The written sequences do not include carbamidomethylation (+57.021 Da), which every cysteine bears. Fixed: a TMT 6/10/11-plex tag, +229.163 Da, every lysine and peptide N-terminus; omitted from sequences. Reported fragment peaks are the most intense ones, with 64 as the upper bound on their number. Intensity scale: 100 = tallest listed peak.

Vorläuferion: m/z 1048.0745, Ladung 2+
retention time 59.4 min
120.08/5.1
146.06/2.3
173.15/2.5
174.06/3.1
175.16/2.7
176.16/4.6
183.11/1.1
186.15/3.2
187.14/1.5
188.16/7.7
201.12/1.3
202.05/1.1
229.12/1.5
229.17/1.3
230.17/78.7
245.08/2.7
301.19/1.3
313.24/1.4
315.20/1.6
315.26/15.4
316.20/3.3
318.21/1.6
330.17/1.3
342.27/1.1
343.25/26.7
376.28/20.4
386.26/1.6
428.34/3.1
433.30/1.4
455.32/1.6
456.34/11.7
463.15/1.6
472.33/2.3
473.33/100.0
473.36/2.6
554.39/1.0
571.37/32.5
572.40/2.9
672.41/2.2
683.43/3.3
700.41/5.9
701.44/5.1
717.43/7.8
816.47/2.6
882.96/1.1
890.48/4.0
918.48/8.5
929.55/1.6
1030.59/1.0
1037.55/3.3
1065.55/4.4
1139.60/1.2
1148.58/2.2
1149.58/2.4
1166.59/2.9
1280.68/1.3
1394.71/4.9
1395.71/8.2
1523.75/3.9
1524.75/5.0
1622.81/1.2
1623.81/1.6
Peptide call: LLDEW(diox)FTLDEVPK
Conf.: fairly confident
Chemical formula: C92[13C]8H153N17[15N]2O29; Precursor error: +2.6 ppm; Taxon: Mus musculus; Observed mass: 2094.134 Da; Stretches of unproven order: none
Annotated peaks: 473.33 -> y2 | 230.17 -> tag ion | 571.37 -> b3 | 343.25 -> b1 | 376.28 -> y1 | 315.26 -> a1 | 456.34 -> b2 | 918.48 -> b5 | 1395.71 -> b9 isotope | 700.41 -> b4 | 701.44 -> y4 | 120.08 -> immonium F | 1524.75 -> b10 isotope | 1394.71 -> b9 | 1065.55 -> b6 | 890.48 -> a5 | 1523.75 -> b10 | 1037.55 -> a6 | 683.43 -> y4-H2O | 428.34 -> a2 | 1166.59 -> b7 | 572.40 -> y3 | 245.08 -> DE internal | 816.47 -> y5 | 1149.58 -> b7-H2O isotope | 1148.58 -> b7-H2O | 672.41 -> a4 | 463.15 -> DEW(diox) internal | 1623.81 -> b11 isotope | 929.55 -> y6 | 455.32 -> y2-H2O | 229.12 -> LD internal | 330.17 -> TLD internal | 201.12 -> LD-CO internal | 1622.81 -> b11 | 554.39 -> y3-H2O | 1030.59 -> y7

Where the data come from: The sample originates from Mus musculus. Proteome profiling of tibialis anterior muscle from wild-type C57BL/6 mice and two dystrophin-deficient Duchenne muscular dystrophy models (mdx and mdx52) at three ages, with three mice per group. Each age was analysed as one TMT10 set containing all three genotypes, then fractionated by peptide isoelectric focusing. Recorded for this sample: strain: C57BL/6 background; material: tibialis anterior muscle; health: mixed: healthy and Duchenne muscular dystrophy models; multiplexed genotypes: wild type, mdx, mdx52 (3 mice each); fraction: IEF fraction 14. Protein cleavage by trypsin. Spectra were recorded on Q Exactive using HCD fragmentation.